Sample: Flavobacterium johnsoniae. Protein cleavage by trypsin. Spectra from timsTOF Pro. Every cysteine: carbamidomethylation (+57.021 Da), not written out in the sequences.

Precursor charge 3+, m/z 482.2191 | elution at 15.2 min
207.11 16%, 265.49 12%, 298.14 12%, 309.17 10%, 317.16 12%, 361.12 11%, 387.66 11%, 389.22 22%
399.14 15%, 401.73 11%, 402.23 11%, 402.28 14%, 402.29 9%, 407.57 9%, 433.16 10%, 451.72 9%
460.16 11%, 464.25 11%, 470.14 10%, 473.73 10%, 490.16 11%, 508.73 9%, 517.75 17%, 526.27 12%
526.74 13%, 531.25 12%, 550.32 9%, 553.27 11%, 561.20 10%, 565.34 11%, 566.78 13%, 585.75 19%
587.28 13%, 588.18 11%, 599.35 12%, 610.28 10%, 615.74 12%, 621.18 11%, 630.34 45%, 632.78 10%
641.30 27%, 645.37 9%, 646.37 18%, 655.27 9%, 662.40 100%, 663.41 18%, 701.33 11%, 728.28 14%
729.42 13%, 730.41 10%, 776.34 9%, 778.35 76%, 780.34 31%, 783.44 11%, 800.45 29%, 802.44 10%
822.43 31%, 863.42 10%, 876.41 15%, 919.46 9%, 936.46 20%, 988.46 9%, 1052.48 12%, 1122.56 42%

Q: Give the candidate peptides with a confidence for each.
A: YCANNCPYKVR (prob. 99%)

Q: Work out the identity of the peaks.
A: 389.22 (int(PYK)) | 402.28 (y3) | 460.16 (int(CANN)) | 565.34 (y4) | 632.78 (y10-17^2+) | 641.30 (y10^2+) | 645.37 (y5-17) | 662.40 (y5) | 822.43 (y6) | 919.46 (y7-17) | 936.46 (y7)

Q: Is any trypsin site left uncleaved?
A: missed=1; after K9.

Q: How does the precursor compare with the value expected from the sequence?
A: m/z calculated: 482.2202. Resulting error: -2.3 ppm.

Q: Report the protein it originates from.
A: Quinol:cytochrome c oxidoreductase iron-sulfur protein (SAMN05444388_101280, A0A1M5G6W1), residues 884 to 894 (shared; other genes: 1).

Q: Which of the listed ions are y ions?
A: y3, y4, y5, y6, y7 and y10.